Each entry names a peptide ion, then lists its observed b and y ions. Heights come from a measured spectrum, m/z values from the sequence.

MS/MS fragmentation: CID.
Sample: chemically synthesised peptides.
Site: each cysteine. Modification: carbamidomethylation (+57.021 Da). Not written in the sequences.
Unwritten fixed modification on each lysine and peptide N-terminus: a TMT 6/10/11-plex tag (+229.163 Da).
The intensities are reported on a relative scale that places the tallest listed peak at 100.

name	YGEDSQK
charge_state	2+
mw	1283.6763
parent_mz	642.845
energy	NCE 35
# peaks
[376.276,16%] [y1]
[393.234,11%] [b1]
[450.255,6%] [b2]
[504.334,6%] [y2]
[579.298,26%] [b3]
[591.366,99%] [y3]
[694.325,100%] [b4]
[706.393,21%] [y4]
[781.357,5%] [b5]
[835.436,4%] [y5]
[892.457,28%] [y6]
[909.415,8%] [b6]

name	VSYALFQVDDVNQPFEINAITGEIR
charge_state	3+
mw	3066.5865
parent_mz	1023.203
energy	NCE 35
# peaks
[288.203,6%] [y2]
[474.267,22%] [y4]
[558.306,6%] [y10^2]
[575.315,78%] [y5]
[579.334,11%] [b3]
[631.841,11%] [y11^2]
[650.371,33%] [b4]
[680.367,61%] [y12^2]
[688.399,44%] [y6]
[744.396,22%] [y13^2]
[759.436,33%] [y7]
[763.455,89%] [b5]
[801.418,50%] [y14^2]
[850.952,22%] [y15^2]
[873.479,89%] [y8]
[908.465,22%] [y16^2]
[910.524,78%] [b6]
[965.979,17%] [y17^2]
[986.563,89%] [y9]
[1038.582,39%] [b7]
[1079.542,28%] [y19^2]
[1115.605,39%] [y10]
[1137.651,39%] [b8]
[1153.077,6%] [y20^2]
[1209.619,11%] [y21^2]
[1245.137,11%] [y22^2]
[1252.677,17%] [b9]
[1262.674,17%] [y11]
[1326.669,6%] [y23^2]
[1359.727,100%] [y12]
[1367.704,17%] [b10]
[1370.185,6%] [y24^2]
[1466.773,33%] [b11]
[1487.785,11%] [y13]
[1580.816,17%] [b12]
[1601.828,11%] [y14]
[1708.874,44%] [b13]

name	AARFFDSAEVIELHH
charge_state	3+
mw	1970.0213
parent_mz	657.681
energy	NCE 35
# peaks
[293.136,1%] [y2]
[372.244,2%] [b2]
[406.220,3%] [y3]
[469.258,24%] [b6^2]
[512.774,2%] [b7^2]
[517.767,2%] [y9^2]
[528.346,2%] [b3]
[535.262,2%] [y4]
[575.280,2%] [y10^2]
[612.814,13%] [b9^2]
[648.346,8%] [y5]
[662.348,6%] [b10^2]
[675.414,1%] [b4]
[718.890,17%] [b11^2]
[747.415,2%] [y6]
[783.412,100%] [b12^2]
[800.399,1%] [y13^2]
[822.482,2%] [b5]
[835.918,5%] [y14^2]
[839.954,63%] [b13^2]
[876.457,1%] [y7]
[908.483,50%] [b14^2]
[937.509,3%] [b6]
[1034.526,6%] [y9]
[1323.689,1%] [b10]
[1678.900,2%] [b13]